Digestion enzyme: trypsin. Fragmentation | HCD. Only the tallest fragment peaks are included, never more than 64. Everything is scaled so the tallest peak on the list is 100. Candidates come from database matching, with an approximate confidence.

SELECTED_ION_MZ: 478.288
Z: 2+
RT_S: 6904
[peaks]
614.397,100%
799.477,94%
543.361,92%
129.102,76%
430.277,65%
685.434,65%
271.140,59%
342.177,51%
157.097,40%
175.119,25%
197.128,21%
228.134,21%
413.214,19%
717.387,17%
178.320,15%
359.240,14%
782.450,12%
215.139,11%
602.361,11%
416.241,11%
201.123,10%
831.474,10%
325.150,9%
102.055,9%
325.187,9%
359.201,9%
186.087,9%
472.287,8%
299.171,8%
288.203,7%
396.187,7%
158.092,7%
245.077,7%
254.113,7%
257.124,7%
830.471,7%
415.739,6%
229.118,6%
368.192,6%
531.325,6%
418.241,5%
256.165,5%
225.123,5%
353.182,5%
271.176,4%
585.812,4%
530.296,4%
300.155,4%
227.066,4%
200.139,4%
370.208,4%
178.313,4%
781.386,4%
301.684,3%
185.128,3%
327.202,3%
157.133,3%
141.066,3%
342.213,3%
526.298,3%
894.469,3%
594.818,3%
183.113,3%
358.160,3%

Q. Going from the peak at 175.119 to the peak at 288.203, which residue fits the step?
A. The residue matching the gap of 113.084 is leucine or isoleucine (L/I), residue mass 113.084.

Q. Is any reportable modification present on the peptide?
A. Negative.

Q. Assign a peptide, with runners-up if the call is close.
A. AAQAAIAAIR (very likely, 90%); LNNAIAAIR (long shot, 10%)
Another sequence also explains some of the peaks.

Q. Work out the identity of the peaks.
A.
175.119 y1
288.203 y2
359.240 y3
430.277 y4
543.361 y5
614.397 y6
685.434 y7
271.140 b3
342.177 b4
413.214 b5
526.298 b6
158.092 y1-NH3
271.176 y2-NH3
342.213 y3-NH3
254.113 b3-NH3
325.150 b4-NH3
396.187 b5-NH3
157.133 int. AI-CO
185.128 int. AI
256.165 int. AAI
327.202 int. AAIA
Apparently also in the isolation window: ELEDLLDALKDR (3+), giving y3 418.241, y4 531.325, y5 602.361, y6 717.387, y7 830.471